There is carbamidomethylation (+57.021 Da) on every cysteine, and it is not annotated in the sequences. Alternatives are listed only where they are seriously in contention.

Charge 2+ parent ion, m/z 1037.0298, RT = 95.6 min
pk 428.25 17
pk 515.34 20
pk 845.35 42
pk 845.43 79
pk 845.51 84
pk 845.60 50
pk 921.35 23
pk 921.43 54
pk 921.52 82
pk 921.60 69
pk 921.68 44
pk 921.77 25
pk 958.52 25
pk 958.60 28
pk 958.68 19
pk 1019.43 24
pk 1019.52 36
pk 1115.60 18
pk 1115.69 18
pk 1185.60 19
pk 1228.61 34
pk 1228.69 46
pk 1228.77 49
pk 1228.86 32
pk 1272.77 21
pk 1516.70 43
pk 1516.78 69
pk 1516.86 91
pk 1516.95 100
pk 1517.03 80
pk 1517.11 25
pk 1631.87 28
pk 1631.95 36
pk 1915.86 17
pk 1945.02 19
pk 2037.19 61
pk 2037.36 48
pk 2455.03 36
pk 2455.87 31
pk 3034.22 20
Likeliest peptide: GAIEADPFSNLISNESPIAK (confidence 90%)
Error: +1.2 ppm
Intensity explained: 25%
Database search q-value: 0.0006
Source protein: Transcription elongation factor GreA (greA, Q6MTU9)
Residues: 110-129
Measured neutral mass: 2072.045 Da
Order not shown by the fragments: G1-A2, I3-A5, P7-F8, N10-L11, S13-E15, P17-K20
What each peak is:
428.25 → y4
515.34 → y5 +S
845.51 → y8 +SNE
958.60 → y9 +I
1185.60 → y11 +NL
1272.77 → y12 +S
1516.95 → y14 +PF
1631.95 → y15 +D
1945.02 → y18 +IEA
1115.69 → b11
1228.77 → b12 +I

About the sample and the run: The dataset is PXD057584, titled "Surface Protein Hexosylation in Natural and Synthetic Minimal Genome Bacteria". The study's record names Mycoplasmoides genitalium G37 and Mycoplasma mycoides subsp. capri str. GM12. Conditions of this sample: strain: JCVI-Syn3A; material: membrane-enriched cell fraction; genotype: synthetic minimal genome; medium: SP4 medium with 3 mg/mL maltose; time: stationary phase; extract: trypsin/Lys-C digest, C18 cleanup. Enzyme: trypsin. Instrument: LTQ Orbitrap Velos Pro. Expect fragment mass errors of up to 0.5 m/z.